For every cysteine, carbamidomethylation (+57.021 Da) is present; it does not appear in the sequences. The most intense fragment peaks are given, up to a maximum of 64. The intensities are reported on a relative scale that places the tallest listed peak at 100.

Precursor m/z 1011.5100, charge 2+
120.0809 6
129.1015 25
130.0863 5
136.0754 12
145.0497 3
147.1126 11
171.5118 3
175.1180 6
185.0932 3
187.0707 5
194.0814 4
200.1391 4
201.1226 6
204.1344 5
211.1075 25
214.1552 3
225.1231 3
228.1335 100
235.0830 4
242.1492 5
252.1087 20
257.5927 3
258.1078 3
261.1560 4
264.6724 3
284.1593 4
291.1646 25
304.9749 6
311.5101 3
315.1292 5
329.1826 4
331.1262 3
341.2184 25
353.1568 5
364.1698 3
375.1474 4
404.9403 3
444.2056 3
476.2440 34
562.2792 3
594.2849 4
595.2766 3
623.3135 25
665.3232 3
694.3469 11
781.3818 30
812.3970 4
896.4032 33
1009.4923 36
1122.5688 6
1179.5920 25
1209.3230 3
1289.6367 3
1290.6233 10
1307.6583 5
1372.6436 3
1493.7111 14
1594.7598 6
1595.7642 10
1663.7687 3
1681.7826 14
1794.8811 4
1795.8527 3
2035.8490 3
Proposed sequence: VQLSTGEQGIIDSAFGQSGK
Posterior probability: 99%
Chemical formula: C86H140N24O32
Precursor error: -0.5 ppm
Share of listed intensity explained: 81%
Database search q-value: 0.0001
Protein match: Selenocysteine-specific elongation factor (Eefsec, Q9JHW4)
Position in protein: 495-514
Neutral mass: 2021.005 Da
Residues the ladder does not order: V1-Q2, G6-E7, G16-Q17
Assignments:
- imm F, 120.0809
- y1-18, 129.1015
- y1-17, 130.0863
- y1, 147.1126
- int. GE, 187.0707
- a2, 200.1391
- int. LS, 201.1226
- y2, 204.1344
- b2-17, 211.1075
- int. QL-28, 214.1552
- b2, 228.1335
- int. QL, 242.1492
- int. EQ, 258.1078
- y3, 291.1646
- int. GEQ, 315.1292
- int. QLS, 329.1826
- b3, 341.2184
- int. STGE, 375.1474
- y5, 476.2440
- y6, 623.3135
- y7, 694.3469
- y8, 781.3818
- y9, 896.4032
- y10, 1009.4923
- y11, 1122.5688
- y12, 1179.5920
- y13-18, 1289.6367
- y13-17, 1290.6233
- y13, 1307.6583
- y15, 1493.7111
- y16, 1594.7598
- y16 isotope, 1595.7642
- y17-18, 1663.7687
- y17, 1681.7826
- y18, 1794.8811

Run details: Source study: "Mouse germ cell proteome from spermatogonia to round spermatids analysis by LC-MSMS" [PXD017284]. Derived from Mus musculus. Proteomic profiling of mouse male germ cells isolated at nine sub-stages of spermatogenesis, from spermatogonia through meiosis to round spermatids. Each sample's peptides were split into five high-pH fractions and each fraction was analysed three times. Proteolytic enzyme: trypsin. Data were collected with HCD fragmentation on Q Exactive HF.